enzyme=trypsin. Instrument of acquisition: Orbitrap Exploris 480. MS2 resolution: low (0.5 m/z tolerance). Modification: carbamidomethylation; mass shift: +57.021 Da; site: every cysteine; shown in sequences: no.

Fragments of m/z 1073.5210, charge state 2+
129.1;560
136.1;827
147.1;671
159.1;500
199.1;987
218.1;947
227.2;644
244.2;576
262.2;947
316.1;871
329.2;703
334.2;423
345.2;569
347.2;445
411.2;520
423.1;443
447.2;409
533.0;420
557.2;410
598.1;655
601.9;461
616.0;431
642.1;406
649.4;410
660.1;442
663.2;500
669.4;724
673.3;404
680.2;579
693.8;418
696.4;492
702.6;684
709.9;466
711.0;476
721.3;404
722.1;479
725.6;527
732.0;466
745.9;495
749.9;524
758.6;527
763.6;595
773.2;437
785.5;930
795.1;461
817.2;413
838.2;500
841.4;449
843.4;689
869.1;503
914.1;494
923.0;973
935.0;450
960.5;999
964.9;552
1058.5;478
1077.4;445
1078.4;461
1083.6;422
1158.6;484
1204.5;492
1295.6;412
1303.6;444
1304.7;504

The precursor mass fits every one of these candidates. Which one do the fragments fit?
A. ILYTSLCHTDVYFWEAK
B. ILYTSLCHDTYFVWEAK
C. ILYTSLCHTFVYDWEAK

A, i.e. ILYTSLCHTDVYFWEAK.

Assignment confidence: 99%
Peak assignments: y15^2+ (960.5), a2 (199.1), y2 (218.1), Imm-Y (136.1), y6 (843.4), y1 (147.1), b2 (227.2), y1-H2O (129.1), Imm-W (159.1), b10 (1204.5), y9 (1158.6), y3 (347.2), b11 (1303.6), y10 (1295.6)